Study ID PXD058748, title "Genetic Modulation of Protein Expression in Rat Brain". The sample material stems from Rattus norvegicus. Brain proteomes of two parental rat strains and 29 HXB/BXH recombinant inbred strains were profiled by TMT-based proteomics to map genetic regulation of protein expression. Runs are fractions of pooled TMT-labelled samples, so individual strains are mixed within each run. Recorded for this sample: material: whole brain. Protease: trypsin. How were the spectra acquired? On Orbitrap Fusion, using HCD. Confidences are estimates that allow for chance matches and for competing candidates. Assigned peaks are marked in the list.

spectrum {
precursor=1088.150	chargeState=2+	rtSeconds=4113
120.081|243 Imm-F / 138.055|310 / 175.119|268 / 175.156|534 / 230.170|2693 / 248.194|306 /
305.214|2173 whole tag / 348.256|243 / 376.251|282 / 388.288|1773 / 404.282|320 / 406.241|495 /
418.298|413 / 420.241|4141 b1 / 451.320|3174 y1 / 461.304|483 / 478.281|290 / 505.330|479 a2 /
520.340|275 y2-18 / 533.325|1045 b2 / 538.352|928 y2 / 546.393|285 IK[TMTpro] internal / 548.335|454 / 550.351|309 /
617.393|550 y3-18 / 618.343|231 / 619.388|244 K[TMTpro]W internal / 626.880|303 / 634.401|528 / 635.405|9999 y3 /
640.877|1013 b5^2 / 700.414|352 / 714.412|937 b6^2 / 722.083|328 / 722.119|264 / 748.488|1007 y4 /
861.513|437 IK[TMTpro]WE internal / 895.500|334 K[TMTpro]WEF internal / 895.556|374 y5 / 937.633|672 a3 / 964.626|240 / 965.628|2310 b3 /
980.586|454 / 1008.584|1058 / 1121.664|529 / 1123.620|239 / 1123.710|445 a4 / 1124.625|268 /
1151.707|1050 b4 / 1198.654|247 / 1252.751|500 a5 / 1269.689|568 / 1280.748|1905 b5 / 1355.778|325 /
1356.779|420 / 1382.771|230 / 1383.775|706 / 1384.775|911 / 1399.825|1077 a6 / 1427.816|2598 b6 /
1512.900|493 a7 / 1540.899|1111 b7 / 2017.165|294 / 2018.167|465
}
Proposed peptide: [TMTpro]-DIK[TMTpro]WEFIPSK[TMTpro] [secure]
PTMs: a TMTpro tag on the N-terminus, a TMTpro tag on K3 and a TMTpro tag on K10
Formula: C85[13C]21H166N16[15N]6O25
Explained intensity: 69%
Cleavages seen: 9 of 9
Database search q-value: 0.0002
Measured neutral mass: 2174.285 Da